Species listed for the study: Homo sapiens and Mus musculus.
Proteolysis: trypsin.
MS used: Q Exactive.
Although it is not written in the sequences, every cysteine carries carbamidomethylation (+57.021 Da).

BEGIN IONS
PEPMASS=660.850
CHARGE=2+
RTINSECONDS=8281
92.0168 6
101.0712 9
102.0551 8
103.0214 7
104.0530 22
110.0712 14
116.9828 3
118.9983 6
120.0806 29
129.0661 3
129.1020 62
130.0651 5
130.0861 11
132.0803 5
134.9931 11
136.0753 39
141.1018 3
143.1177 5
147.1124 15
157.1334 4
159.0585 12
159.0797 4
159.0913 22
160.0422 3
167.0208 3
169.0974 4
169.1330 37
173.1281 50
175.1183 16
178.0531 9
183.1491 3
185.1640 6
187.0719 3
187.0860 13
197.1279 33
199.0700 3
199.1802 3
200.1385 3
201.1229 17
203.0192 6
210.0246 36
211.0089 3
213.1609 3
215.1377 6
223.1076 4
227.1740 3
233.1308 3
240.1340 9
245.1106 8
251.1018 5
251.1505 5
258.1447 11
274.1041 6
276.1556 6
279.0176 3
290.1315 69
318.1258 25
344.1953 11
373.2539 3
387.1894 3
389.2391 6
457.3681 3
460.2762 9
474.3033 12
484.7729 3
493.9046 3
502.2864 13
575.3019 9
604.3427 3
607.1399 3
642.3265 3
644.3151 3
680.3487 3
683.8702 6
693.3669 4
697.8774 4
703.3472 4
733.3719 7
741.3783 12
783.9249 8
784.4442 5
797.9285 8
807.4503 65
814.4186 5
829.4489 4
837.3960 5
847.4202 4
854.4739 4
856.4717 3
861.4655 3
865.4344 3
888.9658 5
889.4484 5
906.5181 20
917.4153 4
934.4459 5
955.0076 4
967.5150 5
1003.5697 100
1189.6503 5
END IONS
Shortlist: {"MWPVFWTVVR": 0.99}
Chemical formula: C66H93N15O12S
Matched intensity: 37%
From protein: Small integral membrane protein 12 (SMIM12, Q96EX1)
Location: 1-10
Protein's organism: Homo sapiens
Observed mass: 1319.685 Da
Ions assigned: 104.0530 = imm M | 120.0806 = imm F | 159.0913 = imm W | 175.1183 = y1 | 290.1315 = a2 | 318.1258 = b2 | 344.1953 = int. PVF | 373.2539 = y3 | 474.3033 = y4 | 502.2864 = y8²⁺ | 807.4503 = y6 | 906.5181 = y7 | 1003.5697 = y8 | 1189.6503 = y9